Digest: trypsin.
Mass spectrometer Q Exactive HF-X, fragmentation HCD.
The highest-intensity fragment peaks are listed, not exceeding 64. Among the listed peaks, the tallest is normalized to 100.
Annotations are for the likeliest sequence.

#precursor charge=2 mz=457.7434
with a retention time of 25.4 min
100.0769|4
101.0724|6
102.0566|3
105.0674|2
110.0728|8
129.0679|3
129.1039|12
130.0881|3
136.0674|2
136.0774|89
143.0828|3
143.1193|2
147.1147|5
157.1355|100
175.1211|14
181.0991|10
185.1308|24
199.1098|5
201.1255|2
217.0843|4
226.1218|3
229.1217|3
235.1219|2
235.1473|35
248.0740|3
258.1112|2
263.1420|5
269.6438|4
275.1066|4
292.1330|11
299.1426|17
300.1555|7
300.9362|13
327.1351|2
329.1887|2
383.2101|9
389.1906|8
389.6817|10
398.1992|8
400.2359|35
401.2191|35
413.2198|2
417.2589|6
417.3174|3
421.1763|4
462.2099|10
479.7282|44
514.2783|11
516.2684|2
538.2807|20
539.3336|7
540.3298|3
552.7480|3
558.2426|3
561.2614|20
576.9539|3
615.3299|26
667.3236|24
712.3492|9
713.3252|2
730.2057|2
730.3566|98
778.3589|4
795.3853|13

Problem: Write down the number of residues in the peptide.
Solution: Its length is 9 residues.

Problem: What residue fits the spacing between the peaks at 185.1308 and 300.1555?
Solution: The two peaks differ by 115.0247; this matches aspartate (D), residue mass 115.0269.

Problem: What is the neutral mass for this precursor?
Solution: Computed: 913.472 Da. Method: (m/z − 1.00728) × 2.

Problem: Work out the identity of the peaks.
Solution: 175.1211 -> y1 +R; 400.2359 -> y4 +PGA; 514.2783 -> y5 +N; 615.3299 -> y6 +T; 730.3566 -> y7 +D; 185.1308 -> b2 +AI; 300.1555 -> b3 +D; 383.2101 -> y4-NH3; 712.3492 -> y7-H2O; 713.3252 -> y7-NH3; 413.2198 -> y8-H2O 2+; 157.1355 -> a2; 101.0724 -> internal GA-CO; 129.0679 -> internal GA; 201.1255 -> internal ID-CO; 217.0843 -> internal DT; 226.1218 -> internal PGA; 229.1217 -> internal ID

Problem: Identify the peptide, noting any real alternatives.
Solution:
1) AIDTNPGAR (0.99)

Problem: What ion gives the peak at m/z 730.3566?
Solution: m/z 730.3566, ion y7, the last 7 residues (DTNPGAR), charge 1+.